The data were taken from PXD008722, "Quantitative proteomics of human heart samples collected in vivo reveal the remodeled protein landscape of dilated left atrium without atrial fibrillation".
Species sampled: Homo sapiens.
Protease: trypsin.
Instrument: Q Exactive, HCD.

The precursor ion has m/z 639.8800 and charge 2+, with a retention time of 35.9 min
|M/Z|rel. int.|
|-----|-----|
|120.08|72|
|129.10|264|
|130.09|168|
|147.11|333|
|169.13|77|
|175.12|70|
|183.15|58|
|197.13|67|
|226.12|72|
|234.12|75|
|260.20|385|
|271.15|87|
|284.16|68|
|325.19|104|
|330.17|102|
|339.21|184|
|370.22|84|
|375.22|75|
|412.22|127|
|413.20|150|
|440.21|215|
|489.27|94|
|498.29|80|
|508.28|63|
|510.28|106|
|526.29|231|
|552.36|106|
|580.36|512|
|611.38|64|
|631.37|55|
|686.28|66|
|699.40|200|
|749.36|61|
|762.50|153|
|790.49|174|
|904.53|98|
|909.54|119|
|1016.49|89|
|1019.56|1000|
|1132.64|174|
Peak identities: 147.11: y1 +K, 260.20: y2 +L, 375.22: y3 +D, 489.27: y4 +N, 699.40: y6 +PI, 909.54: y8 +PL, 271.15: b3 +GGR, 370.22: b4 +V, 580.36: b6 +PL, 339.21: b7++ +P, 790.49: b8 +I, 904.53: b9 +N, 1019.56: b10 +D, 510.28: b10++, 1132.64: b11 +L, 129.10: y1-H2O, 130.09: y1-NH3, 552.36: a6, 762.50: a8, 631.37: p-NH3++, 169.13: int. VP-CO, 197.13: int. VP, 325.19: int. PIN, 440.21: int. PIND
Possible peptides: {"GGRVPLPINDLK": 0.99}
Elemental formula: C57H99N17O16
Mass error: -0.1 ppm
Matched intensity: 77%
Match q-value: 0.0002
Source protein: Epsilon-sarcoglycan (SGCE, O43556)
Location: 208-219
Organism: Homo sapiens